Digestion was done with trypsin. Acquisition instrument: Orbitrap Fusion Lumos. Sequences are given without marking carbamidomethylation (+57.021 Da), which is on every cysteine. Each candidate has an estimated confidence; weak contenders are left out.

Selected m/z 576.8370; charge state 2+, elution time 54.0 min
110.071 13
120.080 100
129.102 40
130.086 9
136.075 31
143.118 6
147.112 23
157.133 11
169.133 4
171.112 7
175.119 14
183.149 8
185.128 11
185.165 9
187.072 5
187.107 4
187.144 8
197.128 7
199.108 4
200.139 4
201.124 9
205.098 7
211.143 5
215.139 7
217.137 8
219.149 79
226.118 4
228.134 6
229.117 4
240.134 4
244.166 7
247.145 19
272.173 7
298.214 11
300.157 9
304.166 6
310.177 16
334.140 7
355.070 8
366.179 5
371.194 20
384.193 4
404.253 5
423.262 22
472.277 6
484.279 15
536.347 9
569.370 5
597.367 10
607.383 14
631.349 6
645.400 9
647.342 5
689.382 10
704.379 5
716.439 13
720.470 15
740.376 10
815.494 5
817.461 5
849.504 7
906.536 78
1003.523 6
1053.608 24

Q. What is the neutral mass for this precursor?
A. 1151.659 Da, where the mass equals 2 times (m/z − 1.00728).

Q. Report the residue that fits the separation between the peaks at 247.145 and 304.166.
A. Spacing 57.021 -> glycine (G), residue mass 57.021.

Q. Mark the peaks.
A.
120.08	F immonium
129.10	y1-H2O
130.09	y1-NH3
136.08	Y immonium
147.11	y1
157.13	int. LA-CO
185.13	int. LA
187.07	int. GE
205.10	int. FG
219.15	a2
247.15	b2
298.21	int. LAI
300.16	int. GEL
304.17	b3
310.18	y2
334.14	int. FGE
371.19	int. GELA
423.26	y3
536.35	y4
607.38	y5
720.47	y6
849.50	y7
906.54	y8
1053.61	y9

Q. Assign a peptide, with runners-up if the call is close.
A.
* VFGELAILYK	0.99

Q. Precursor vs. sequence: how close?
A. The calculated m/z is 576.8368, so the error is +0.3 ppm.

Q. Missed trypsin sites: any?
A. No missed sites.